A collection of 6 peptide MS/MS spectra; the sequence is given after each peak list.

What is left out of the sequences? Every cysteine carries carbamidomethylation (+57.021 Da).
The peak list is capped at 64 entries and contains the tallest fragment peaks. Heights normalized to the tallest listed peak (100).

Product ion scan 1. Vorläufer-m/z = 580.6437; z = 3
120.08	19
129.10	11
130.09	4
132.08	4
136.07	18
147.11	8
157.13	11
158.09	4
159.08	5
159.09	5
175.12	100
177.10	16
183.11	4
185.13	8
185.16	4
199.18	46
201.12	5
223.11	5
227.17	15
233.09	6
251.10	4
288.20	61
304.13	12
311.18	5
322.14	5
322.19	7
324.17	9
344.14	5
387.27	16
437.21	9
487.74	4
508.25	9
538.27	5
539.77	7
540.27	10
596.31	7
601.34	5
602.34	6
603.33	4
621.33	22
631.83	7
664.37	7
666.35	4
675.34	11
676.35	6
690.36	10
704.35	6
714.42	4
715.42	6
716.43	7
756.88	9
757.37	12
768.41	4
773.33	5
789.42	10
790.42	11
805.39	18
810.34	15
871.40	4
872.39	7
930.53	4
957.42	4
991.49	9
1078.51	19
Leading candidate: LIYSALSSVTHTYQR via the M+1 peak
Chance of being right: 99%
Peak annotations: y1 (175.12), a2 (199.18), y9 (1078.51), immonium Y (136.07), y6 (805.39), b2 (227.17), YSA-H2O internal (304.13), y12²⁺ (675.34), y9²⁺ isotope (540.27), y13²⁺ (756.88), y8 (991.49), y11²⁺ (631.83), y9²⁺ (539.77), y10²⁺ (596.31), y5 (704.35), YSA internal (322.14), y1-NH3 (158.09), y12-H2O²⁺ (666.35), y8-NH3²⁺ (487.74)

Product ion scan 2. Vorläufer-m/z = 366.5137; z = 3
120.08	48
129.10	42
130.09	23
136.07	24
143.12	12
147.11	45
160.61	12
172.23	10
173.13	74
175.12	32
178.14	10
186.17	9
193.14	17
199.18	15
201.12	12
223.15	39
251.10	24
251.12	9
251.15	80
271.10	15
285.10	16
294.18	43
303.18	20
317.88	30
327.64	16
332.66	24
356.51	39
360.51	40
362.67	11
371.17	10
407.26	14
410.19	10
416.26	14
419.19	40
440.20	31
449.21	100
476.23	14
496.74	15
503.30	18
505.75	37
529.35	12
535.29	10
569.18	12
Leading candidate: SLSENIIAGR and a calcium ion in place of two protons (+37.947 Da), position not fixed by the fragments
Chance of being right: 90%
Peak annotations: y8²⁺ (449.21), a2 (173.13), parent-H2O³⁺ (360.51), y9²⁺ (505.75), y1 (175.12), y8-H2O²⁺ (440.20), y3 (303.18), y9-H2O²⁺ (496.74), y4 (416.26), y5 (529.35), b2 (201.12), b5 (569.18)

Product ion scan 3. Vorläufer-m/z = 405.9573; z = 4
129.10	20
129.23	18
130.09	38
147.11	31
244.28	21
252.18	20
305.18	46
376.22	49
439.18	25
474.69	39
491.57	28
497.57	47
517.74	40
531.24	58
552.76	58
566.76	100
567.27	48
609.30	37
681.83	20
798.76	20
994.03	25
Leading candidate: IQSLMEHALAIAGTK plus a calcium ion in place of two protons (+37.947 Da), site not determined
Chance of being right: 90%
Peak annotations: b10²⁺ (566.76), b9²⁺ (531.24), y4 (376.22), y3 (305.18), b8²⁺ (474.69), y1-NH3 (130.09), y1 (147.11), b7²⁺ (439.18), y13-NH3²⁺ (681.83), y1-H2O (129.10)

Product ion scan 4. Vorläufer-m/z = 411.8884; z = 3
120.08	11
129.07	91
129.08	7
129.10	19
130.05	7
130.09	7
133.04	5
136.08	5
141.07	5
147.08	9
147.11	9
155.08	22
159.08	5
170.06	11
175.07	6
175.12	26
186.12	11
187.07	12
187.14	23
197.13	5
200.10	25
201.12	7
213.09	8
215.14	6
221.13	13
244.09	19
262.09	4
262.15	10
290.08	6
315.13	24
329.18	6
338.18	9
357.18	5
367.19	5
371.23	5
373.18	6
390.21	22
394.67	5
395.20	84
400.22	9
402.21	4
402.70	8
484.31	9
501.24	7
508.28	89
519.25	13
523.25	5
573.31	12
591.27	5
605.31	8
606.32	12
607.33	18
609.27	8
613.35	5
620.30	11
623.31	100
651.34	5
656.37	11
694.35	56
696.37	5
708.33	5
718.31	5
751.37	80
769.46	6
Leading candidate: KLELETEQSR via the M+1 peak
Chance of being right: 90%
Peak annotations: y1 (175.12), y3 (390.21), y4 (519.25), y5 (620.30), y2 (262.15), b4 (484.31), y4-H2O (501.24), y3-NH3 (373.18), b5 (613.35), b3 (371.23)

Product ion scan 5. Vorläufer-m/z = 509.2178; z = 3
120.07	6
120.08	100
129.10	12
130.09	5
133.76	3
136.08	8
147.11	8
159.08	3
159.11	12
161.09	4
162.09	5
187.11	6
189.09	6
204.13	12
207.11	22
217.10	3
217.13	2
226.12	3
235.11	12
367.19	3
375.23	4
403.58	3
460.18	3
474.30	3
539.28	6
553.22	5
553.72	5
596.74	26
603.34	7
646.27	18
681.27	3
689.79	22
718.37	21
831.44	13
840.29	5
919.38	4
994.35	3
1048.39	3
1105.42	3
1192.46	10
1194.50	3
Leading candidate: FSVSGEGEGDATYGK + a sodium ion in place of a proton (+21.982 Da) (site open)
Chance of being right: 90%
Peak annotations: immonium F (120.08), y12²⁺ (596.74), a2 (207.11), y14²⁺ (689.79), y13²⁺ (646.27), y2 (204.13), y1-H2O (129.10), b2 (235.11), y12 (1192.46), immonium Y (136.08), y1 (147.11), y5 (539.28), y2-NH3 (187.11), y11²⁺ isotope (553.72), y1-NH3 (130.09), y11²⁺ (553.22), y9 (919.38), y14-NH3²⁺ (681.27), y11 (1105.42), y9²⁺ (460.18), y3 (367.19)

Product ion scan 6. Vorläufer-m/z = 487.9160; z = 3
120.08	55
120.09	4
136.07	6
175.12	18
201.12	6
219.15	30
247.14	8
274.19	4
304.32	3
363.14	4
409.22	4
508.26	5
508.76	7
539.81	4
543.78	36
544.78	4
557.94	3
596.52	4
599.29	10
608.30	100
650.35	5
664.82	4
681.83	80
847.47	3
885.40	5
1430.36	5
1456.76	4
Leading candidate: VFEALTETQFVR, carrying a sodium ion in place of a proton (+21.982 Da) at an undetermined site
Chance of being right: 90%
Peak annotations: y10²⁺ (608.30), y11²⁺ (681.83), immonium F (120.08), y9²⁺ (543.78), a2 (219.15), y1 (175.12), y10-H2O²⁺ (599.29), b2 (247.14), y5 (650.35), y7-NH3 (885.40), y8²⁺ (508.26), y2 (274.19)

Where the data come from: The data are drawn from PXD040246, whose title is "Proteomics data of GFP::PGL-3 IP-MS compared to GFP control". Taxonomy: Caenorhabditis elegans. Conditions of this sample: material: embryos; treatment: heat stress (26 °C); extract: GFP-Trap immunoprecipitation. Proteolysis: trypsin. Mass spectrometer Orbitrap Exploris 480, fragmentation HCD.